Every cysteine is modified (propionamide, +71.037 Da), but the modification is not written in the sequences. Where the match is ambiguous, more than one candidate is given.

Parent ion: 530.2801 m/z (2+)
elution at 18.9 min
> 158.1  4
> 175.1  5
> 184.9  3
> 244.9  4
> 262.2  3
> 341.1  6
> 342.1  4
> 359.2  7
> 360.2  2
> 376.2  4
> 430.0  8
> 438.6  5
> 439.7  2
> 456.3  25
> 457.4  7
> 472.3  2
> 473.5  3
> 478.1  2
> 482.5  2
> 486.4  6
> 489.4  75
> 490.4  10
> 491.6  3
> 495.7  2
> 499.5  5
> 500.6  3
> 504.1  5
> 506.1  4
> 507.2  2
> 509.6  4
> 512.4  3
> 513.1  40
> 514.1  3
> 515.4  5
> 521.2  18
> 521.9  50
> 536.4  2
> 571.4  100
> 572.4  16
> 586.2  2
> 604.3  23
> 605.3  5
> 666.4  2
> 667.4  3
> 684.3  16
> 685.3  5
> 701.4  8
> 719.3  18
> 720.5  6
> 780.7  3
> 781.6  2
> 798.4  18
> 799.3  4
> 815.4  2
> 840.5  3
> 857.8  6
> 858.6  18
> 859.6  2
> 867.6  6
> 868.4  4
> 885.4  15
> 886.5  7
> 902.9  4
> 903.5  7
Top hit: ALRDDLNSR
ID confidence: almost certain, 99%
PTMs: none
Formula: C42H74N16O16
Calculated monoisotopic mass: 1058.5469 Da
Bonds covered: 6 of 8
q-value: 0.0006
From protein: Dissimilatory-type sulfite reductase subunit beta (dsrB_1, A0ABQ0E8Y1)
Residues: 113-121
Species: Desulfovibrio falkowii
Neutral mass: 1058.546 Da
Ions assigned: 158.1 [y1-NH3], 175.1 [y1], 262.2 [y2], 341.1 [b3], 359.2 [y3-NH3], 376.2 [y3], 456.3 [b4], 457.4 [b4 M+1], 489.4 [y4], 490.4 [y4 M+1], 521.2 [precursor-H2O²⁺], 571.4 [b5], 572.4 [b5 M+1], 586.2 [y5-H2O], 604.3 [y5], 605.3 [y5 M+1], 666.4 [b6-H2O], 667.4 [b6-NH3], 684.3 [b6], 685.3 [b6 M+1], 719.3 [y6], 798.4 [b7], 799.3 [b7 M+1], 885.4 [b8], 886.5 [b8 M+1]

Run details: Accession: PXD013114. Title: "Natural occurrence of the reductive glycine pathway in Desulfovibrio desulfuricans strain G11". Organism(s): Desulfovibrio falkowii. The sample: strain: G11 (DSM 7057); material: cells; medium: heterotrophic (acetate/H2/CO2/sulphate); time: late exponential phase. Proteolysis was carried out with trypsin. Data were collected with CID fragmentation on LTQ Orbitrap. MS2 resolution: low (0.5 m/z tolerance).